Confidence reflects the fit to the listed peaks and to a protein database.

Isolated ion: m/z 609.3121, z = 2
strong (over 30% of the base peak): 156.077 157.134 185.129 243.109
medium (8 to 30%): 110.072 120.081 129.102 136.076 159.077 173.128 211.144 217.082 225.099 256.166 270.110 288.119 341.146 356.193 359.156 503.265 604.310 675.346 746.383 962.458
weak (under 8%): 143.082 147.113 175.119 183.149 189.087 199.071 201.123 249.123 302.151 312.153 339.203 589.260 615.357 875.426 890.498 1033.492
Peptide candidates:
- LAASEAATFLSH: near certain
PTMs: none | Monoisotopic mass: 1216.6088 Da | Cleavages seen: 10 of 11 | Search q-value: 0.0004 | Cleavage: one end was not made by the enzyme
Fragment annotation: [(110.07, "immonium H"), (120.08, "immonium F"), (143.08, "AA internal"), (156.08, "y1"), (157.13, "a2"), (159.08, "AS internal"), (173.13, "LS-CO internal"), (185.13, "b2"), (189.09, "SE-CO internal"), (199.07, "SE-H2O internal"), (201.12, "LS internal"), (217.08, "SE internal"), (225.10, "y2-H2O"), (243.11, "y2"), (249.12, "TF internal"), (256.17, "b3"), (270.11, "ASE-H2O internal"), (288.12, "ASE internal"), (356.19, "y3"), (359.16, "AASE internal"), (503.27, "y4"), (604.31, "y5"), (675.35, "y6"), (746.38, "y7"), (875.43, "y8"), (962.46, "y9"), (1033.49, "y10")]

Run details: Species in the dataset: Spodoptera frugiperda and Trichoplusia ni. Experimental condition: strain: Sf21; material: cells; extract: tryptic peptides, high pH reversed-phase prefractionated; method: MaxQuant Andromeda peak list, HCD FTMS. The digesting enzyme was trypsin. Fragment peaks have been charge-reduced to 1+ wherever their charge could be determined.